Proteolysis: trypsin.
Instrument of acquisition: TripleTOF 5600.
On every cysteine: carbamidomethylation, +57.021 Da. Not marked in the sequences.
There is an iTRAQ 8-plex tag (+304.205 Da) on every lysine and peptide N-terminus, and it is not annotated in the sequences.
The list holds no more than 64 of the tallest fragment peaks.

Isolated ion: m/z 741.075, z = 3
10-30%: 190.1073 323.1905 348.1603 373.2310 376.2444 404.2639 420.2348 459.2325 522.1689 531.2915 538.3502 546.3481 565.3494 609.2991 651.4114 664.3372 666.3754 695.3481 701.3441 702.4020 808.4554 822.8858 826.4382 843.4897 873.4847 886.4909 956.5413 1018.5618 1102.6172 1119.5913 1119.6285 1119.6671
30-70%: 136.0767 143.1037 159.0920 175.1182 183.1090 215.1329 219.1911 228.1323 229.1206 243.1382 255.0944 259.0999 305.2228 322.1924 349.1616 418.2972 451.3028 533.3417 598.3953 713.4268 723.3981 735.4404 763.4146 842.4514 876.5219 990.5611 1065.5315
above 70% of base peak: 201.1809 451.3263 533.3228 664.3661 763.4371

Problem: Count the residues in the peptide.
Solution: Peptide length = 13 residues.

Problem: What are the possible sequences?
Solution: IDMVLNEFLEDFK
Probability correct: 99%

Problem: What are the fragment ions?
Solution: b1 at 418.2972 | y1 at 451.3263 | internal-DMVL at 459.2325 | b2 at 533.3228 | y2 at 598.3953 | y8-H2O++ at 664.3372 | b3 at 664.3661 | y3 at 713.4268 | a4 at 735.4404 | b4 at 763.4371 | y4 at 842.4514 | b5 at 876.5219 | b6 at 990.5611 | y6 at 1102.6172 | b7 at 1119.5913

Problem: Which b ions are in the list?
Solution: b1, b2, b3, b4, b5, b6 and b7.